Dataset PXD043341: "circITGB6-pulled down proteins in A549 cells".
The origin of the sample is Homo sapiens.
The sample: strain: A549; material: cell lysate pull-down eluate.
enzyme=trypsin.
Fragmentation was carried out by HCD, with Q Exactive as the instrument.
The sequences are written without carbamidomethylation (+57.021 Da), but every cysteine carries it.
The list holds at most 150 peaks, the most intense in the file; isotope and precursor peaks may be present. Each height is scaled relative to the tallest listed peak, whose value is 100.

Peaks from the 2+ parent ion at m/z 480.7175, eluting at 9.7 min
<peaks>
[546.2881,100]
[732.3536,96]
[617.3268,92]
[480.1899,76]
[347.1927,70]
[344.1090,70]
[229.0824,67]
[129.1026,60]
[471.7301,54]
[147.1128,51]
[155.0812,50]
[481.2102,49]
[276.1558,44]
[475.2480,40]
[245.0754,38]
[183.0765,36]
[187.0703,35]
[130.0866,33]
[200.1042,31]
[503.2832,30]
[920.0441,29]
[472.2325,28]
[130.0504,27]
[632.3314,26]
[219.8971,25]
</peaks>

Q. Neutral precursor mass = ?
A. The calculation (m/z − 1.00728) × 2 returns 959.420 Da.

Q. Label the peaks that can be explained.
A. 147.1128 [y1] | 276.1558 [y2] | 347.1927 [y3] | 475.2480 [y4] | 546.2881 [y5] | 617.3268 [y6] | 732.3536 [y7] | 229.0824 [b2] | 344.1090 [b3] | 129.1026 [y1-H2O] | 130.0866 [y1-NH3] | 187.0703 [DA internal] | 200.1042 [AQ internal] | 245.0754 [ED internal]

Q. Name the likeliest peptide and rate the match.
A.
1. (+42.01)-GEDAAQAEK (almost certain)

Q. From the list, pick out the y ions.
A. y1, y2, y3, y4, y5, y6 and y7.

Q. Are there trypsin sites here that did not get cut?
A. No missed sites.

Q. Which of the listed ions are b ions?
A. b2 and b3.